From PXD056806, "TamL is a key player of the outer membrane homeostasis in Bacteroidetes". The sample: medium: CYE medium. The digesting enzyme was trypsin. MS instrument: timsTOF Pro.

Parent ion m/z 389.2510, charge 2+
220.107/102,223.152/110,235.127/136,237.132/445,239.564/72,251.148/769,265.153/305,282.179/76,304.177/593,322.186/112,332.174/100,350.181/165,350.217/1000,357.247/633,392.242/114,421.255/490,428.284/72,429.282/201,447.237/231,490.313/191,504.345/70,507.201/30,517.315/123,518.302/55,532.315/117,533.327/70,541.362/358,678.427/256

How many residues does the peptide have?
Residue count: 7.

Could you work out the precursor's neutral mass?
It comes to 776.487 Da, via (m/z − 1.00728) × 2.

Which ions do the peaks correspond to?
357.247 (y3+) | 428.284 (y4+) | 541.362 (y5+) | 678.427 (y6+) | 237.132 (b2+) | 350.217 (b3+) | 421.255 (b4+) | 518.302 (b5+) | 490.313 (a5+) | 223.152 (internal HL-CO) | 251.148 (internal HL) | 282.179 (internal LAP) | 322.186 (internal HLA)

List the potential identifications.
VHLAPIK [99%]

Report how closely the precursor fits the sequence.
Theoretical m/z 389.2527; mass error -4.4 ppm.

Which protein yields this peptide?
ATP-dependent zinc metalloprotease FtsH (ftsH, A5FGN4), residues 374 to 380.

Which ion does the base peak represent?
Peak at m/z 350.217, assigned b3+: the first 3 residues (VHL), charge 1+.

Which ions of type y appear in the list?
y3, y4, y5 and y6.